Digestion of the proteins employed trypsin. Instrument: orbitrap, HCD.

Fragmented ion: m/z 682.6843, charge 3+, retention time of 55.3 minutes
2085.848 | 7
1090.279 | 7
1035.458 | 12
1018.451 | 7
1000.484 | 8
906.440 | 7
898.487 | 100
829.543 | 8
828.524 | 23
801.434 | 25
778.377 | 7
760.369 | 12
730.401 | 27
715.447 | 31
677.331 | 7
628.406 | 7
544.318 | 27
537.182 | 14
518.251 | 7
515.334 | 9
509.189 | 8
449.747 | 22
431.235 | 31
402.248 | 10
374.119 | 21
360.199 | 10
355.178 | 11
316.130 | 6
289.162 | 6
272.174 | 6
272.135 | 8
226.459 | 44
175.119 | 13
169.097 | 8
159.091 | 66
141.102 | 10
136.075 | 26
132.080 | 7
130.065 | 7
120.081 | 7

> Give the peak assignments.
175.119	y1
289.162	y2
360.199	y3
431.235	y4
544.318	y5
730.401	y6
801.434	y7
898.487	y8
449.747	y8(2+)
316.130	b2
677.331	b5
778.377	b6
906.440	b7
272.135	y2-NH3
760.369	b6-H2O
1018.451	b8-NH3
141.102	int. PA-CO
169.097	int. PA
355.178	int. PAW
120.081	imm. F
159.091	imm. W

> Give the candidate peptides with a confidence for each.
WETFLTQELPAWLAANR
Assignment confidence: 0.99

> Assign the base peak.
m/z 898.487 is assigned as y8, that is, the last 8 residues (PAWLAANR), charge 1+.

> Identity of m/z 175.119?
The signal at m/z 175.119 corresponds to y1, namely the last residue (R), charge 1+.

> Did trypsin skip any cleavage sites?
Zero.